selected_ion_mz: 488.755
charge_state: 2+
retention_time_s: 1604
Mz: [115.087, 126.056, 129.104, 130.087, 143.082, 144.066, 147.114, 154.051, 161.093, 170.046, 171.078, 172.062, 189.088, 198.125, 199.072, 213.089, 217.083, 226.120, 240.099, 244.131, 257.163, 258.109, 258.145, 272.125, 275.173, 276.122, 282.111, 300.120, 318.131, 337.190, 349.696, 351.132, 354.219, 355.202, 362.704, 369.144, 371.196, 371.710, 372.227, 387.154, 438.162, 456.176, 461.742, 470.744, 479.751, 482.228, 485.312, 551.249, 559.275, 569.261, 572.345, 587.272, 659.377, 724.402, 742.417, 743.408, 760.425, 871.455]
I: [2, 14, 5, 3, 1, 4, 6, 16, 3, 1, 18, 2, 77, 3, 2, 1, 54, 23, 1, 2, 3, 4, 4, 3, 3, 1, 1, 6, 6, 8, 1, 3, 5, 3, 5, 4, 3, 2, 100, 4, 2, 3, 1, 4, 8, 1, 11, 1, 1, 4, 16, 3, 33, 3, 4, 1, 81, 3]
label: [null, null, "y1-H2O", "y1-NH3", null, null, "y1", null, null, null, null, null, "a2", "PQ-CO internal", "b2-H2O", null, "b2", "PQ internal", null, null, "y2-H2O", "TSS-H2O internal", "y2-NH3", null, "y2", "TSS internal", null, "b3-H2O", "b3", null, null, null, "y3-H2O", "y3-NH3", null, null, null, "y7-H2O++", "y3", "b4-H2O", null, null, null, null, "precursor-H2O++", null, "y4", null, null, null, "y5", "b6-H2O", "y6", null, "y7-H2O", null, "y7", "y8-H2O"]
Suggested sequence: SETSSLPQK
Assignment confidence: 0.70
Other possibilities: SQ(+0.98)TSSIPQK, 0.20
Precursor neutral mass: 975.495 Da

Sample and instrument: Source species: Homo sapiens. Peptides were produced with trypsin as the protease. Precursor fragmentation: HCD.